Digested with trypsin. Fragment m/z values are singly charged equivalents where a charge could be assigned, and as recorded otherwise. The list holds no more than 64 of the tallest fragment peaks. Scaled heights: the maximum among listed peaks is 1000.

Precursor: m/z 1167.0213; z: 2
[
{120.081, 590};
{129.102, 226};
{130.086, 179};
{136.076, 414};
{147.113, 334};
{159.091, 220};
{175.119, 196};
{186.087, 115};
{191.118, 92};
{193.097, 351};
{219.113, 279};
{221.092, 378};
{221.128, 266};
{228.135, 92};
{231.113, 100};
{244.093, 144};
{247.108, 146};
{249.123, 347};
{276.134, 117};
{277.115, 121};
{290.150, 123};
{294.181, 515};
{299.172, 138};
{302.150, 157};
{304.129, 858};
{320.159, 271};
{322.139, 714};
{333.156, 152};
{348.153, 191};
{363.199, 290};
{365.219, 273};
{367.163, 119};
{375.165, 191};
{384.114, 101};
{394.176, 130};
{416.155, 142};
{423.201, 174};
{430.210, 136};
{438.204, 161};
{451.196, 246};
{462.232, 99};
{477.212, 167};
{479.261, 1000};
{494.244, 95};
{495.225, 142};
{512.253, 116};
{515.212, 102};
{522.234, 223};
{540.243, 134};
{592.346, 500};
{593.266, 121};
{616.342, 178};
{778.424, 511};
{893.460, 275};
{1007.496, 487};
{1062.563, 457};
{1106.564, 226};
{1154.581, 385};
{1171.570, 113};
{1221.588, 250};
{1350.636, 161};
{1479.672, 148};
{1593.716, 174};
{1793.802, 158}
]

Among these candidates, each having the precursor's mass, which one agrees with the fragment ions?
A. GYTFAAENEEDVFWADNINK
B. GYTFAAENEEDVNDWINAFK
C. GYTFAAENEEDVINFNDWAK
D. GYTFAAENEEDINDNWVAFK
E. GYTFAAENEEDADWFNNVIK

Answer B: GYTFAAENEEDVNDWINAFK. Matched b and y ions: 11 for A, 17 for B, 11 for C, 12 for D and 10 for E.

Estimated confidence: near certain, 99%
Annotation:
Imm-F 120.081
y1-H2O 129.102
y1-NH3 130.086
Imm-Y 136.076
y1 147.113
Imm-W 159.091
internal NA 186.087
internal FA-CO 191.118
a2 193.097
internal FA 219.113
b2 221.092
internal TF-CO 221.128
internal IN 228.135
internal TF-H2O 231.113
internal EN 244.093
internal TF 249.123
internal FAA 290.150
y2 294.181
internal INA 299.172
internal TFA-H2O 302.150
b3-H2O 304.129
internal TFA 320.159
b3 322.139
internal NAF 333.156
y3 365.219
internal NDW 416.155
b4-H2O 451.196
y4-NH3 462.232
y4 479.261
a5 512.253
b5-H2O 522.234
b5 540.243
y5 592.346
b6-H2O 593.266
y6 778.424
y7 893.460
y8 1007.496
y9 1106.564
y10 1221.588
y11 1350.636
y12 1479.672
y13 1593.716
y15 1793.802